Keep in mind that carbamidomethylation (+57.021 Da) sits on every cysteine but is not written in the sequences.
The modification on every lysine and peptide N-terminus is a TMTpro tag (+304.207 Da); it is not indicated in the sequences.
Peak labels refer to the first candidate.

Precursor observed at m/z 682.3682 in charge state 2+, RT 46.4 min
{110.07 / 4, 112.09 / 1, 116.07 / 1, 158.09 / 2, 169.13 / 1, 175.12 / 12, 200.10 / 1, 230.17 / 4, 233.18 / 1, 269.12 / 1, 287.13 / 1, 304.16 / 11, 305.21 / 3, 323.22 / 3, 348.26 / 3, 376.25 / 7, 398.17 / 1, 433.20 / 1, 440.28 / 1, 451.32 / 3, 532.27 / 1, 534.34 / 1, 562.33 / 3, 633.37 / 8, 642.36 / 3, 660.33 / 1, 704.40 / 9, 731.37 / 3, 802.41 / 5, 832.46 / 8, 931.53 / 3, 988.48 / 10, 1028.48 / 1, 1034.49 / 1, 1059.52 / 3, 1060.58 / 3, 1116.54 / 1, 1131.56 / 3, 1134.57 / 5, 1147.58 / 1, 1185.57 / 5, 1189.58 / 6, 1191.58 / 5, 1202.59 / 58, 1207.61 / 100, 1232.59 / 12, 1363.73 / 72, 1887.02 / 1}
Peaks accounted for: [(112.09, "immonium R-NH3"), (158.09, "y1-NH3"), (175.12, "y1"), (287.13, "y2-NH3"), (304.16, "y2"), (305.21, "intact tag"), (348.26, "a1"), (376.25, "b1"), (433.20, "y3"), (532.27, "y4"), (534.34, "a2"), (562.33, "b2"), (633.37, "b3"), (660.33, "y5"), (704.40, "b4"), (731.37, "y6"), (802.41, "y7"), (832.46, "b5"), (931.53, "b6"), (988.48, "y8"), (1060.58, "b7"), (1363.73, "p")]
Assignment: AWAAQVEER (99%)
Modified residues: only the fixed ones; Formula: C54[13C]7H95N15[15N]2O18; Calculated monoisotopic mass: 1362.7217 Da; Share of listed intensity explained: 43%; Species: Rattus norvegicus; Neutral mass: 1362.722 Da; Residues whose order the peaks leave open: none

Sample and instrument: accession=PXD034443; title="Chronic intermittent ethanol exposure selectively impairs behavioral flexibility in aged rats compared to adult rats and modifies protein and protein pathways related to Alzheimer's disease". Sample species: Rattus norvegicus. Experimental condition: material: hippocampus; time: young adult (8 weeks old at start); tmt mix: ethanol gavage and water gavage rats; fraction: 22. Enzyme used for proteolysis: trypsin. The mass spectrometer was Q Exactive HF.